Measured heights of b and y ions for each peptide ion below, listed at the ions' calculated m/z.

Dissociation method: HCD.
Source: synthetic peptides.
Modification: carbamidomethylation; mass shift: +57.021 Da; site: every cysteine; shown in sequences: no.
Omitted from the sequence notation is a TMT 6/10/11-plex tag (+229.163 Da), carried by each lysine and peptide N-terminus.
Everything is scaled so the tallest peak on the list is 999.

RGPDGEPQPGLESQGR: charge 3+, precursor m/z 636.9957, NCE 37
[175.119, 50] (y1+)
[193.639, 10] (b1++)
[222.150, 10] (b2++)
[232.140, 20] (y2+)
[328.190, 669] (b4++)
[356.701, 60] (b5++)
[360.199, 20] (y3+)
[386.271, 30] (b1+)
[421.222, 430] (b6++)
[422.220, 180] (y8++)
[443.293, 10] (b2+)
[447.231, 150] (y4+)
[469.748, 300] (b7++)
[533.778, 490] (b8++)
[534.775, 50] (y10++)
[576.274, 130] (y5+)
[582.304, 20] (b9++)
[610.815, 100] (b10++)
[655.372, 130] (b4+)
[667.357, 40] (b11++)
[689.358, 80] (y6+)
[712.394, 40] (b5+)
[731.878, 40] (b12++)
[746.379, 230] (y7+)
[775.394, 10] (b13++)
[841.437, 210] (b6+)
[843.432, 999] (y8+)
[867.934, 20] (b15++)
[938.489, 10] (b7+)
[971.490, 40] (y9+)
[1066.548, 100] (b8+)
[1068.543, 170] (y10+)
[1254.607, 100] (y12+)

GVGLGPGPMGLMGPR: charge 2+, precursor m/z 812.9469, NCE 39
[175.119, 120] (y1+)
[272.172, 120] (y2+)
[287.192, 759] (b1+)
[329.193, 210] (y3+)
[386.260, 579] (b2+)
[429.720, 40] (y8++)
[443.282, 999] (b3+)
[460.234, 120] (y4+)
[506.757, 30] (y10++)
[535.268, 20] (y11++)
[556.366, 649] (b4+)
[573.318, 40] (y5+)
[613.387, 649] (b5+)
[630.339, 150] (y6+)
[761.380, 40] (y7+)
[767.461, 470] (b7+)
[858.432, 140] (y8+)
[864.514, 20] (b8+)
[915.454, 120] (y9+)
[1012.507, 420] (y10+)
[1052.576, 260] (b10+)
[1069.528, 649] (y11+)
[1165.660, 130] (b11+)
[1182.612, 140] (y12+)
[1239.634, 460] (y13+)
[1296.701, 90] (b12+)
[1338.702, 110] (y14+)
[1353.722, 40] (b13+)
[1450.775, 90] (b14+)

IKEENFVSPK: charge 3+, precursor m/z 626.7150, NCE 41
[237.168, 110] (y2++)
[280.684, 10] (y3++)
[343.254, 160] (b1+)
[350.760, 70] (b2++)
[376.276, 549] (y1+)
[415.281, 180] (b3++)
[473.328, 999] (y2+)
[479.802, 340] (b4++)
[536.824, 799] (b5++)
[560.361, 529] (y3+)
[610.358, 330] (b6++)
[659.429, 150] (y4+)
[659.892, 90] (b7++)
[700.512, 40] (b2+)
[703.408, 50] (b8++)
[768.445, 40] (y9++)
[806.497, 50] (y5+)
[829.555, 40] (b3+)
[920.540, 30] (y6+)
[958.597, 40] (b4+)
[1049.583, 20] (y7+)
[1072.640, 110] (b5+)
[1178.625, 10] (y8+)
[1219.709, 60] (b6+)
[1318.777, 20] (b7+)
[1405.809, 10] (b8+)

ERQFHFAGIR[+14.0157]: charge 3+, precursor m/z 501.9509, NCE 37
[189.135, 909] (y1+)
[258.161, 210] (b2++)
[302.219, 70] (y2+)
[322.190, 110] (b3++)
[357.706, 250] (y6++)
[359.240, 140] (y3+)
[395.724, 70] (b4++)
[430.277, 669] (y4+)
[464.254, 470] (b5++)
[515.314, 150] (b2+)
[537.788, 270] (b6++)
[573.320, 440] (y9++)
[577.346, 999] (y5+)
[601.817, 839] (b8++)
[643.372, 60] (b3+)
[658.359, 130] (b9++)
[714.405, 260] (y6+)
[861.473, 100] (y7+)
[927.500, 40] (b5+)
[989.532, 90] (y8+)

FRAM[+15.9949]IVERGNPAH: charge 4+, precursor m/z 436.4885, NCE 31
[156.077, 999] (y1+)
[162.587, 10] (y3++)
[227.114, 30] (y2+)
[267.173, 30] (b2++)
[324.167, 60] (y3+)
[326.170, 20] (y6++)
[376.210, 10] (b4++)
[377.239, 20] (b1+)
[390.691, 10] (y7++)
[416.908, 30] (b8+++)
[435.915, 20] (b9+++)
[440.225, 80] (y8++)
[473.929, 360] (b10+++)
[482.286, 30] (b6++)
[495.231, 20] (y5+)
[496.767, 50] (y9++)
[506.280, 170] (b11+++)
[529.959, 709] (b12+++)
[546.807, 40] (b7++)

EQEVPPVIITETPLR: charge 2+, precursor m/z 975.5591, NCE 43
[175.119, 190] (y1+)
[288.203, 10] (y2+)
[359.213, 400] (b1+)
[385.256, 150] (y3+)
[486.303, 230] (y4+)
[487.271, 450] (b2+)
[616.314, 999] (b3+)
[715.382, 400] (b4+)
[716.394, 110] (y6+)
[732.427, 30] (y13++)
[812.435, 30] (b5+)
[829.478, 50] (y7+)
[942.562, 50] (y8+)
[1008.556, 60] (b7+)
[1041.630, 20] (y9+)
[1121.640, 20] (b8+)
[1138.683, 60] (y10+)
[1235.736, 310] (y11+)
[1334.804, 40] (y12+)
[1463.847, 20] (y13+)
[1464.815, 10] (b11+)
[1591.905, 20] (y14+)

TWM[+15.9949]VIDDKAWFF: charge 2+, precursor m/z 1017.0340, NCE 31
[313.155, 90] (y2+)
[331.218, 639] (b1+)
[517.297, 340] (b2+)
[664.333, 270] (b3+)
[732.402, 340] (b8++)
[767.921, 460] (b9++)
[860.960, 639] (b10++)
[876.485, 190] (b5+)
[927.529, 999] (y5+)
[934.495, 659] (b11++)
[991.512, 220] (b6+)
[1042.556, 779] (y6+)
[1106.539, 290] (b7+)
[1157.583, 170] (y7+)
[1270.667, 130] (y8+)
[1369.735, 120] (y9+)

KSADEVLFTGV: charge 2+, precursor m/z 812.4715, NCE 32
[175.108, 30] (y2+)
[276.155, 80] (y3+)
[423.224, 30] (y4+)
[495.287, 210] (b5++)
[536.308, 10] (y5+)
[544.821, 509] (b6++)
[601.363, 999] (b7++)
[674.897, 500] (b8++)
[725.421, 220] (b9++)
[753.932, 80] (b10++)
[860.524, 40] (b4+)
[989.567, 50] (b5+)
[1088.635, 90] (b6+)
[1201.719, 100] (b7+)
[1348.788, 40] (b8+)

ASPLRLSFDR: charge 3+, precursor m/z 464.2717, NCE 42
[175.119, 889] (y1+)
[290.146, 50] (y2+)
[301.207, 190] (b1+)
[377.742, 140] (b5++)
[388.239, 999] (b2+)
[397.219, 20] (y6++)
[434.284, 30] (b6++)
[437.214, 70] (y3+)
[453.761, 10] (y7++)
[477.800, 100] (b7++)
[485.292, 20] (b3+)
[502.288, 60] (y8++)
[524.246, 300] (y4+)
[545.804, 50] (y9++)
[551.335, 40] (b8++)
[598.376, 120] (b4+)
[608.848, 160] (b9++)
[637.330, 270] (y5+)

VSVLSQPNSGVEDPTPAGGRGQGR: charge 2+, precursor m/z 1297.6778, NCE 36
[175.119, 20] (y1+)
[329.239, 70] (b1+)
[416.271, 80] (b2+)
[417.220, 40] (y4+)
[515.339, 130] (b3+)
[628.423, 150] (b4+)
[715.455, 110] (b5+)
[843.514, 260] (b6+)
[855.454, 20] (y9+)
[876.425, 10] (y18++)
[1053.555, 999] (y11+)
[1133.562, 20] (y23++)
[1141.641, 20] (b9+)
[1168.582, 30] (y12+)
[1198.663, 20] (b10+)
[1426.774, 40] (b12+)
[1541.801, 360] (b13+)

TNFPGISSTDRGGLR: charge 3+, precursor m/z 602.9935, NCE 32
[175.119, 666] (y1+)
[279.677, 999] (y5++)
[592.329, 666] (b3+)
[746.403, 666] (b5+)
[816.931, 666] (b14++)
[1249.626, 333] (b10+)

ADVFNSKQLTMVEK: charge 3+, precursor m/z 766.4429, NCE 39
[301.207, 240] (b1+)
[376.276, 629] (y1+)
[416.234, 999] (b2+)
[505.318, 340] (y2+)
[515.303, 330] (b3+)
[604.387, 280] (y3+)
[610.856, 250] (b7++)
[662.371, 170] (b4+)
[674.885, 350] (b8++)
[717.941, 140] (y8++)
[731.427, 250] (b9++)
[735.427, 280] (y4+)
[761.457, 150] (y9++)
[776.414, 160] (b5+)
[781.951, 210] (b10++)
[818.479, 100] (y10++)
[836.475, 290] (y5+)
[847.471, 150] (b11++)
[863.446, 70] (b6+)
[892.013, 70] (y11++)
[897.005, 80] (b12++)
[941.547, 100] (y12++)
[949.559, 160] (y6+)
[961.526, 60] (b13++)
[999.061, 50] (y13++)
[1077.618, 80] (y7+)

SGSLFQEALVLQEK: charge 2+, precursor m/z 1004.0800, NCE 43
[317.202, 240] (b1+)
[374.224, 250] (b2+)
[376.276, 809] (y1+)
[461.256, 999] (b3+)
[505.318, 370] (y2+)
[574.340, 839] (b4+)
[633.377, 240] (y3+)
[721.408, 599] (b5+)
[746.461, 320] (y4+)
[845.529, 150] (y5+)
[849.467, 440] (b6+)
[958.613, 90] (y6+)
[978.509, 709] (b7+)
[1029.651, 110] (y7+)
[1049.547, 599] (b8+)
[1162.631, 340] (b9+)
[1261.699, 80] (b10+)